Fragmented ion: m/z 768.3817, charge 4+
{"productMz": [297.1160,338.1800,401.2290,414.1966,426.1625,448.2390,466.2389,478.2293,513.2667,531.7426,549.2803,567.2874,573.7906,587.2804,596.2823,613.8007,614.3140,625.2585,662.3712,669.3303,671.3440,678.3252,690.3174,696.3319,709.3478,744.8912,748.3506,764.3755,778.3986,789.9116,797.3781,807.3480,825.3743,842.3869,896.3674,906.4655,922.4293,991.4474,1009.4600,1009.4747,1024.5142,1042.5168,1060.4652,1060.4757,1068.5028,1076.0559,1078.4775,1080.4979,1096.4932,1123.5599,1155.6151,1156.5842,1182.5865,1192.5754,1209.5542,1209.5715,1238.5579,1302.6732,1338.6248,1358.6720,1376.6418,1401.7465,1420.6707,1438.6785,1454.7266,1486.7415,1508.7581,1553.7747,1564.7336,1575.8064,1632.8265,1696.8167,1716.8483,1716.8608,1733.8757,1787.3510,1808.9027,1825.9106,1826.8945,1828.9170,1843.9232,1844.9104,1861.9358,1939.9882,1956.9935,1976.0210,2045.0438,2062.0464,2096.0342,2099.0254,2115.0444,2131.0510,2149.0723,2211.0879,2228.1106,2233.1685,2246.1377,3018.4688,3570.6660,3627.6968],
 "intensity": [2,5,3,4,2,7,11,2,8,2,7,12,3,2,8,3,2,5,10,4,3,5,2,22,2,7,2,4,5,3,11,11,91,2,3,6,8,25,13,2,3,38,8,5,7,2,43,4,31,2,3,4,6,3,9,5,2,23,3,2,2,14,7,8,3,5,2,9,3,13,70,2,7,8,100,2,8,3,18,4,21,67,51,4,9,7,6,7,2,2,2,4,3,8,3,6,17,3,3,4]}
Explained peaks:
mz,ion
338.1800,b3
448.2390,y4
466.2389,b4
513.2667,internal PSSLQ
549.2803,y5
567.2874,b5
596.2823,b11-H2O^2
614.3140,internal PSSLQT
662.3712,y6
669.3303,b12^2
678.3252,b6-H2O
696.3319,b6
744.8912,y13^2
748.3506,b14^2
797.3781,a7
825.3743,b7
922.4293,b8
991.4474,b9-H2O
1009.4600,b9
1024.5142,y9-H2O
1042.5168,y9
1068.5028,a10
1078.4775,b10-H2O
1096.4932,b10
1123.5599,y21^2
1155.6151,y10
1209.5715,b11
1302.6732,y11
1358.6720,y25-NH3^2
1401.7465,y12
1420.6707,b13-H2O
1438.6785,b13
1564.7336,b15-H2O
1575.8064,y14
1632.8265,y15
1716.8483,y16-NH3
1733.8757,y16
1843.9232,y17-H2O
1844.9104,y17-NH3
1861.9358,y17
1956.9935,y18-H2O
2045.0438,y19-NH3
2062.0464,y19
2131.0510,y20-H2O
2149.0723,y20
2228.1106,y21-H2O
2246.1377,y21
Matches:
* SIHQTEEPSSLQTGSSVFIHQDLTSVDK (prob. 99%)
Modifications: none
Elemental formula: C131H208N36O49
Theoretical neutral mass: 3069.4891 Da
Error: +2.8 ppm
Share of listed intensity explained: 79%
Bond coverage: 20 of 27
Protein match: Serine (or cysteine) peptidase inhibitor, clade A, member 1F (Serpina1f, G3X9Z5)
Protein's organism: Mus musculus
Precursor neutral mass: 3069.498 Da

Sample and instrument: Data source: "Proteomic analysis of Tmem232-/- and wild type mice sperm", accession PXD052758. The sample was obtained from Mus musculus. Sample conditions: material: sperm from caudal epididymis; time: 8 weeks old; multiplexed genotypes: Tmem232 knockout and wild type. Peptides were produced with trypsin as the protease. The peptides were measured on timsTOF Pro. Charge deconvolution was applied to those fragments whose charge was readable.